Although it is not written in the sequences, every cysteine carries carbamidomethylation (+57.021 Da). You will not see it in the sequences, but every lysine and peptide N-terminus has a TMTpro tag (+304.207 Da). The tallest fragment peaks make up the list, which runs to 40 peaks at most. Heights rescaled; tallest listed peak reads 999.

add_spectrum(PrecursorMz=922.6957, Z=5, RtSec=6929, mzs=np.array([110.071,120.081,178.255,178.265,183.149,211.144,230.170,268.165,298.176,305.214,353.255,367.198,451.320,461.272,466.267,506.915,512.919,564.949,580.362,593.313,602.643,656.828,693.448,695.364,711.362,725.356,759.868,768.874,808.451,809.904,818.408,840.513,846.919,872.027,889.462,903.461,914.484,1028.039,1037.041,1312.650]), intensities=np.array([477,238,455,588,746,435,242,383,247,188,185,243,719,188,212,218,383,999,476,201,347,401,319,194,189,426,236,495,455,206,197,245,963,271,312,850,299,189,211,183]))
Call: YRGEEEPFHSVGLPIGLPLSSVIPYTHFDVQFLEK
Posterior probability: 90%
Theoretical neutral mass: 4608.4554 Da; Intensity explained: 72%; Cleavages seen: 12 of 34; From protein: Myomesin 2 (Myom2, Q14BI5); Residues: 249-283; Order not shown by the fragments: Y1-F8, P14-G16, L17-I23, P24-Q31
Ion assignments: 110.071: imm. H; 120.081: imm. F; 183.149: internal LP-CO; 211.144: internal LP; 268.165: internal GLP; 298.176: internal PLS; 305.214: cleaved tag; 451.320: y1; 512.919: b10+++; 564.949: b12+++; 580.362: y2; 602.643: b13+++; 656.828: b8++; 693.448: y3; 725.356: b9++; 759.868: b10-H2O++; 768.874: b10++; 818.408: b11++; 840.513: y4; 846.919: b12++; 903.461: b13++; 914.484: y12++; 1028.039: b16-H2O++; 1037.041: b16++; 1312.650: b8

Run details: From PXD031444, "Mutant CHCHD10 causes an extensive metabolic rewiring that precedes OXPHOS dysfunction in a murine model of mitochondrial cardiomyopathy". Taxon: Mus musculus. The sample: material: heart. Proteolysis was carried out with trypsin. The mass spectrometer used was Orbitrap Fusion Lumos, with HCD as the fragmentation method.